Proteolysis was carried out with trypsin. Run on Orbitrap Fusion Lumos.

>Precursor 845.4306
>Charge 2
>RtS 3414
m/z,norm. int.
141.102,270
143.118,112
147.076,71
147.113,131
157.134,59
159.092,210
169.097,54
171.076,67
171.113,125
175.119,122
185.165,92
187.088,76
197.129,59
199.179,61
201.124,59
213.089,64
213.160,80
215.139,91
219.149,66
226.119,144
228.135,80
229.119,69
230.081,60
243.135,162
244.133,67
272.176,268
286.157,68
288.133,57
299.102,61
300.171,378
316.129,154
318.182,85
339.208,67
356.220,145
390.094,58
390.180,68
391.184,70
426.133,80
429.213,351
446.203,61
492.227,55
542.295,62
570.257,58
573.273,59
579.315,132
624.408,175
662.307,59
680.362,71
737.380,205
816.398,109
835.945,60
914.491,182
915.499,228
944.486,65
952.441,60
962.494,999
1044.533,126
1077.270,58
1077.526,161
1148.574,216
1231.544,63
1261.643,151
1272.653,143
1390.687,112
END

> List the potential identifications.
#1 IWELADPQGTGFLDK (secure)

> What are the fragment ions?
147.113: y1
159.092: immonium W
201.124: LD-CO internal
213.089: DP internal
215.139: EL-CO internal
226.119: PQ internal
229.119: LD internal
243.135: EL internal
272.176: a2
288.133: WE-CO internal
300.171: b2
316.129: WE internal
318.182: GFL internal
429.213: b3
542.295: b4
579.315: y5
680.362: y6
737.380: y7
944.486: y9-H2O
962.494: y9
1077.526: y10
1261.643: y12
1390.687: y13